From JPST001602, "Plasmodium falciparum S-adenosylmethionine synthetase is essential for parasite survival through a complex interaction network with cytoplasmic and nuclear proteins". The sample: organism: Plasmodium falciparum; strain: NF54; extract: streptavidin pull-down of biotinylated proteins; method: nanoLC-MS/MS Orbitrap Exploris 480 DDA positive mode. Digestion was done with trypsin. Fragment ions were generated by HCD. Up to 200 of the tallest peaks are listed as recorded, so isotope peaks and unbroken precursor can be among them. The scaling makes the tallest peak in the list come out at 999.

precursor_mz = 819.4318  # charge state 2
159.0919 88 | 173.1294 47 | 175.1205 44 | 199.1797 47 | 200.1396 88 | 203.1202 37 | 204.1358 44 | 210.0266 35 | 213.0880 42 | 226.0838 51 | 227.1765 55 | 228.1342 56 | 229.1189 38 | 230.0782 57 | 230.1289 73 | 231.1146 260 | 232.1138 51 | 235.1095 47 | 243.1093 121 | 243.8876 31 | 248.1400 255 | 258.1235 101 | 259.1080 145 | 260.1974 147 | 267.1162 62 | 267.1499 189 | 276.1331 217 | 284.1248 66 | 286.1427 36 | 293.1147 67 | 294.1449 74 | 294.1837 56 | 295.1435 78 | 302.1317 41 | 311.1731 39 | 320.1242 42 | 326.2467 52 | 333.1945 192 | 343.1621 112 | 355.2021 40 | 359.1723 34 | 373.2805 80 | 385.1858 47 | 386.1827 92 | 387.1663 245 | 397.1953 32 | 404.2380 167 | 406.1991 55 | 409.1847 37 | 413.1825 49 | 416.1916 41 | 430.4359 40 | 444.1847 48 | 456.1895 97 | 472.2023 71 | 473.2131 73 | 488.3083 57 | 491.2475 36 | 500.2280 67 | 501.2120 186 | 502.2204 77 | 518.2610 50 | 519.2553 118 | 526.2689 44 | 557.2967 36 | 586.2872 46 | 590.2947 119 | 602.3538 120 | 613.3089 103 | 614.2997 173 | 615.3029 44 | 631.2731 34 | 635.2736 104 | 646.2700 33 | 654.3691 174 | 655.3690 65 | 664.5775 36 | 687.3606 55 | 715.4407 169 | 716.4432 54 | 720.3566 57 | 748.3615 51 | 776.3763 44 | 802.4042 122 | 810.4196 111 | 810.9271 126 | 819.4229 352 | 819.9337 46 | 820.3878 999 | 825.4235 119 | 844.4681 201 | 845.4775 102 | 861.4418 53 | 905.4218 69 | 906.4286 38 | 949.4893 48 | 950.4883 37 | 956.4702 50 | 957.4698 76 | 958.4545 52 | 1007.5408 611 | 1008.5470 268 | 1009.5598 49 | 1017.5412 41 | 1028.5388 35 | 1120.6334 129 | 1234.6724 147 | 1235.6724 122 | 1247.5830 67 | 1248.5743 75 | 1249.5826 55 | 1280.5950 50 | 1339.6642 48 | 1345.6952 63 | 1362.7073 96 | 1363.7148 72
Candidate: QFQNIYEINDIIK - 99%
Mods: none | Monoisotopic mass: 1636.8461 Da | Matched intensity: 49% | Precursor neutral mass: 1636.849 Da
Annotation:
  260.20 y2
  373.28 y3
  488.31 y4
  602.35 y5
  715.44 y6
  844.47 y7
  1007.54 y8
  1120.63 y9
  1234.67 y10
  1362.71 y11
  276.13 b2
  1345.70 y11-NH3
  258.12 b2-H2O
  259.11 b2-NH3
  386.18 b3-H2O
  387.17 b3-NH3
  500.23 b4-H2O
  501.21 b4-NH3
  613.31 b5-H2O
  614.30 b5-NH3
  776.38 b6-H2O
  905.42 b7-H2O
  1247.58 b10-H2O
  1248.57 b10-NH3
  248.14 a2
  810.42 p-H2O^2+
  810.93 p-NH3^2+
  199.18 int. II-CO
  200.14 int. NI-CO
  227.18 int. II
  228.13 int. NI
  229.12 int. DI
  230.08 int. ND
  243.11 int. QN
  293.11 int. YE
  343.16 int. IND
  406.20 int. IYE
  472.20 int. EIND
  519.26 int. QNIY
  615.30 b5-NH3 isotope
  716.44 y6 isotope
  845.48 y7 isotope
  906.43 b7-H2O isotope
  1008.55 y8 isotope
  1235.67 y10 isotope
  1249.58 b10-NH3 isotope
  1363.71 y11 isotope